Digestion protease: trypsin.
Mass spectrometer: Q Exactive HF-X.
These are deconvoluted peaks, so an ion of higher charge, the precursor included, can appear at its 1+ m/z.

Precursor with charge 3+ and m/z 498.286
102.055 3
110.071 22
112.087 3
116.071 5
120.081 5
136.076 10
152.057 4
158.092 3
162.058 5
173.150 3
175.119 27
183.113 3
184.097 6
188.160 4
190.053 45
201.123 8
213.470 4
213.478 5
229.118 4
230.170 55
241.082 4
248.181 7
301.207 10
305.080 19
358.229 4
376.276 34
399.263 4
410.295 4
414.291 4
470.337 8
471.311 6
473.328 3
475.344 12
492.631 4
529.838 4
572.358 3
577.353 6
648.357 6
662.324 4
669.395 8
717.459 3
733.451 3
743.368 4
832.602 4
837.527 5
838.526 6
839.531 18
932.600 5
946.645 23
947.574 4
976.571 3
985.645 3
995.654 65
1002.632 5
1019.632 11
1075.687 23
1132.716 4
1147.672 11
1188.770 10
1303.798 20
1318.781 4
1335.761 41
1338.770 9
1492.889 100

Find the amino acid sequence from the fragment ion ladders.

A neutral mass of 1491.836 Da follows from the precursor at m/z 498.286 with charge 3+.

Series: y; read from: C-terminus; start: water plus a proton (19.018):
y1 376.276: +357.258 = K(+229.16)
y2 475.344: +99.068 = V
y3 832.602: +357.258 = K(+229.16)
y4 946.645: +114.043 = N
y5 1075.687: +129.042 = E
y6 1188.770: +113.083 = L/I
y7 1303.798: +115.028 = D
Delta mass, final y ion to intact peptide (MH+): 189.05 = M(+15.99) with the terminal +42.01

b fragments, read from the N-terminus, starting with one proton (1.007):
b1 190.053: +189.046 = M(+15.99) with the terminal +42.01
b2 305.080: +115.027 = D

Spectrum assigned to [Acetyl]-M[Oxidation]DLENK[TMT6plex]VK[TMT6plex] (calc. 1491.837 Da). Caveat: nothing in these steps tells L from I.

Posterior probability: 99%
Annotated peaks:
whole tag 230.17
b1 190.05
y1 376.28
y4 946.65
y5 1075.69
y7 1303.80
b2 305.08
y2 475.34
y6 1188.77
a1 162.06
b2-64 241.08
y3 832.60
y5-17^2 529.84
immonium E 102.06